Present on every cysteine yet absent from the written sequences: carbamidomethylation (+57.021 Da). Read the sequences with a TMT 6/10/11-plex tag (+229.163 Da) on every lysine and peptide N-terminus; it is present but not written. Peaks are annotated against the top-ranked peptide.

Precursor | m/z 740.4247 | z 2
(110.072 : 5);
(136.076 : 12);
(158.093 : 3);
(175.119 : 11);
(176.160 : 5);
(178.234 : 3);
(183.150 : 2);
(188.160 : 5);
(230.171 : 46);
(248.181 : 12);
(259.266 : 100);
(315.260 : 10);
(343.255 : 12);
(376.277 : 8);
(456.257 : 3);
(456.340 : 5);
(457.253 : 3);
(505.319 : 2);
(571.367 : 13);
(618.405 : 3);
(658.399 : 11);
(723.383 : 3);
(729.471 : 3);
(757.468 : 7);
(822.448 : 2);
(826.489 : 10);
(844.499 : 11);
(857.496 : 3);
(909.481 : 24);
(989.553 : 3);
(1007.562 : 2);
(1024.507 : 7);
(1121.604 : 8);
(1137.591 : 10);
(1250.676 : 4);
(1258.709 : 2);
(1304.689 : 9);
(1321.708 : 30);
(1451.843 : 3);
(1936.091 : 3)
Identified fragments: 136.076: imm Y, 158.093: y1-NH3, 175.119: y1, 230.171: intact tag, 315.260: a1, 343.255: b1, 456.257: y4-NH3, 456.340: b2, 571.367: b3, 658.399: b4, 723.383: y6, 729.471: a5, 757.468: b5, 822.448: y7, 826.489: b6-H2O, 844.499: b6, 909.481: y8, 989.553: b7-H2O, 1007.562: b7, 1024.507: y9, 1121.604: b8, 1137.591: y10
Candidates, best first: {"LLDSVSYNLAR": 0.99}
PTMs: only the fixed ones
Elemental formula: C63[13C]4H111N16[15N]O20
Calculated monoisotopic mass: 1478.8296 Da
Cleavages seen: 9 of 10
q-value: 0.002
Protein match: Phenylalanine--tRNA ligase beta subunit (pheT, P17922)
Precursor neutral mass: 1478.835 Da
Residues the ladder does not order: L9-A10

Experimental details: Organism: Bacillus subtilis PY79. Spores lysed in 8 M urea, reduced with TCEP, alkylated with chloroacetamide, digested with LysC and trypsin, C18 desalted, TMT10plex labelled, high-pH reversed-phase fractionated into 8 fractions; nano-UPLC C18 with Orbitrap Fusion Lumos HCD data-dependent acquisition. The sample: strain: PY79; material: mature spores; extract: high pH reversed-phase peptide fraction; fraction: 5. Cleavage enzyme: trypsin.